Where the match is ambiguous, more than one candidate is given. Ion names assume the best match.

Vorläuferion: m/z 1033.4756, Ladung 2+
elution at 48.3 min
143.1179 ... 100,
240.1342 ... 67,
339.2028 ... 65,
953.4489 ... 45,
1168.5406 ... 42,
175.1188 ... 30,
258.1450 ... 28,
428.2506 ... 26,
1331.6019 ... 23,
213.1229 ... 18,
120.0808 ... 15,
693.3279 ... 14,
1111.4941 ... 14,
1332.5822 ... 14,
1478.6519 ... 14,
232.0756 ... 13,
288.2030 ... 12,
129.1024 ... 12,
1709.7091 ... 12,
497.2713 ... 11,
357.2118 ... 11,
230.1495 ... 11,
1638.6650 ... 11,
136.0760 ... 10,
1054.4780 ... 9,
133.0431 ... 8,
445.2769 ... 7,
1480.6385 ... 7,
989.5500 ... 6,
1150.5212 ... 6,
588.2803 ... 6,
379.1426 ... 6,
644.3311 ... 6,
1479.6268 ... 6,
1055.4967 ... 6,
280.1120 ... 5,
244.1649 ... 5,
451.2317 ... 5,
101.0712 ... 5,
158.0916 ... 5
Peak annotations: 175.1188: y1, 451.2317: y3, 693.3279: y6, 953.4489: y8, 1054.4780: y9, 1168.5406: y11, 1331.6019: y12, 1478.6519: y13, 1709.7091: y15, 258.1450: b2, 357.2118: b3, 428.2506: b4, 588.2803: b5, 158.0916: y1-NH3, 1150.5212: y11-H2O, 240.1342: b2-H2O, 339.2028: b3-H2O, 143.1179: a1, 230.1495: a2, 232.0756: AC(+57.02) internal, 379.1426: AC(+57.02)F internal, 101.0712: Q immonium, 120.0808: F immonium, 133.0431: C(cam) immonium, 136.0760: Y immonium
Proposed sequence: (+57.02)-LSVAC(+57.02)FYGGTPYGGQFER
Chance of being right: 70%
Alternatives: anything else - 30%
Precursor neutral mass: 2064.937 Da

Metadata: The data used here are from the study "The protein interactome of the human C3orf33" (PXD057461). Organism(s): Homo sapiens. Sample conditions: strain: U2OS; material: cells; genotype: stable expression of 3xFlag-tagged C3orf33; treatment: anti-Flag affinity purification; medium: DMEM high glucose with 10% FBS; extract: anti-Flag bead eluate (3xFlag peptide competition). Digestion of the proteins employed trypsin. Data acquired on Q Exactive.